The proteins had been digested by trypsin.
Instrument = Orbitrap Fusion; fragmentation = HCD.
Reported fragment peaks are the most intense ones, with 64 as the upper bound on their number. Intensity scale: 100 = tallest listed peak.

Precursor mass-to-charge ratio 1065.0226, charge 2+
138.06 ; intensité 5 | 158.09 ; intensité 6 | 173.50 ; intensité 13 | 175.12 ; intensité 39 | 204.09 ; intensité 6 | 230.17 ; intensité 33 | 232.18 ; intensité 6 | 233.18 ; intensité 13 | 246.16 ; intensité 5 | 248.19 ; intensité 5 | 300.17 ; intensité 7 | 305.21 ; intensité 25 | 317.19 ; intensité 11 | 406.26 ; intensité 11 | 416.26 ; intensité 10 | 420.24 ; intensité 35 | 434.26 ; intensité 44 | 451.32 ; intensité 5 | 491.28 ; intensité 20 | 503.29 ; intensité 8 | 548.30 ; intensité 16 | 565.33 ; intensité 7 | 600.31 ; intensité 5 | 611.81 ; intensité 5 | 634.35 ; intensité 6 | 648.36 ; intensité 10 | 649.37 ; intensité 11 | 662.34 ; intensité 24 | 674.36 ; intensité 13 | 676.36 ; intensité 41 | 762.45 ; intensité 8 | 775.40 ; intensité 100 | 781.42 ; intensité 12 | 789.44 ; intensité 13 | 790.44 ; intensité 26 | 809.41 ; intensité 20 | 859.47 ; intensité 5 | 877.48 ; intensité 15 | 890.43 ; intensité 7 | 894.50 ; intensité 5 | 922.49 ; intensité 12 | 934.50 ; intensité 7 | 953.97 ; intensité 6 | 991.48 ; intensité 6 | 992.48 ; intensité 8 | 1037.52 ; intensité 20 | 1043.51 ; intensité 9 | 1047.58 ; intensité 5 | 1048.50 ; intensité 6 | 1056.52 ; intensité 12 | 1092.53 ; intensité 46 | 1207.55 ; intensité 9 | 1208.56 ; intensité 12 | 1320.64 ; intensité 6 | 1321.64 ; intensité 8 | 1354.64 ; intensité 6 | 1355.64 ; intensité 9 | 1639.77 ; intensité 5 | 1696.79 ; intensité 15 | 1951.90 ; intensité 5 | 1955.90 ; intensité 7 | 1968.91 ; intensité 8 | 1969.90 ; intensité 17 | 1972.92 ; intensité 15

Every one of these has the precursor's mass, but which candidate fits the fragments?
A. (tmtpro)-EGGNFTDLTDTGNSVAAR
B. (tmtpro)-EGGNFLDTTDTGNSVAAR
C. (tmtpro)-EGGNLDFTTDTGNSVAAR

(tmtpro)-EGGNFLDTTDTGNSVAAR, option B. The b and y ions that match come to 16 for A, 20 for B and 16 for C.

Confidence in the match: firm, 99%
Ions assigned: 158.09 -> y1-NH3 | 175.12 -> y1 | 246.16 -> y2 | 300.17 -> y3-NH3 | 305.21 -> cleaved tag | 317.19 -> y3 | 406.26 -> a1 | 416.26 -> y4 | 434.26 -> b1 | 491.28 -> b2 | 503.29 -> y5 | 548.30 -> b3 | 600.31 -> y6-NH3 | 634.35 -> a4 | 662.34 -> b4 | 674.36 -> y7 | 775.40 -> y8 | 781.42 -> a5 | 809.41 -> b5 | 890.43 -> y9 | 894.50 -> a6 | 922.49 -> b6 | 991.48 -> y10 | 992.48 -> y10 iso1 | 1037.52 -> b7 | 1056.52 -> precursor-NH3++ | 1092.53 -> y11 | 1207.55 -> y12 | 1208.56 -> y12 iso1 | 1320.64 -> y13 | 1321.64 -> y13 iso1 | 1354.64 -> b10 | 1355.64 -> b10 iso1